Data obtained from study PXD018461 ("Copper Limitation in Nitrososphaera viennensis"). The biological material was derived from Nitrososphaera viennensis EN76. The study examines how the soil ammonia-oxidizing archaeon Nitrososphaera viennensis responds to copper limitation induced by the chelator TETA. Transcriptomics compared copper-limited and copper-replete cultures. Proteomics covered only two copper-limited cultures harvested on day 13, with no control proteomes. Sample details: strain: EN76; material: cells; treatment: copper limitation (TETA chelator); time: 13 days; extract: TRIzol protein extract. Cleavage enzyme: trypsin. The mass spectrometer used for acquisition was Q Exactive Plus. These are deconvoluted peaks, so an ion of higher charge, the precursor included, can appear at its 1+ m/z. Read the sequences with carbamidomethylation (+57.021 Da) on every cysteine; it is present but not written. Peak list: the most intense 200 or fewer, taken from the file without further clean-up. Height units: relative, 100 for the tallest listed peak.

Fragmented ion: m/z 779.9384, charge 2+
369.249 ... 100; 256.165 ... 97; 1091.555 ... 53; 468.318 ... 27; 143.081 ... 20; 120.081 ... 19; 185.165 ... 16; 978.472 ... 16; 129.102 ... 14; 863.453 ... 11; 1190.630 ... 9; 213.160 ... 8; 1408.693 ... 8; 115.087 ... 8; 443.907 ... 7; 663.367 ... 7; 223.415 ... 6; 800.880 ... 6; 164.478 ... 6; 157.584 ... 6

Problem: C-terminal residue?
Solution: Residue: lysine (K).

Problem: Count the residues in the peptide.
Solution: A total of 14 residues.

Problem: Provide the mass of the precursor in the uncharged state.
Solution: 1557.862 Da, obtained as 2 × (m/z − 1.00728).

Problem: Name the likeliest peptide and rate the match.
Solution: [+43.0058]-VLLVLDAEATDKTK, fairly confident, 85%

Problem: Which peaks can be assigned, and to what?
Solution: 663.367 y6, 863.453 y8, 978.472 y9, 1091.555 y10, 1190.630 y11, 143.081 b1, 256.165 b2, 369.249 b3, 468.318 b4, 129.102 y1-H2O, 115.087 a1, 185.165 internal LV-CO, 213.160 internal LV

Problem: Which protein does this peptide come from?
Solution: DNA-directed RNA polymerase subunit Rpo3 (rpoD, A0A060HFP5), residues 96 to 109.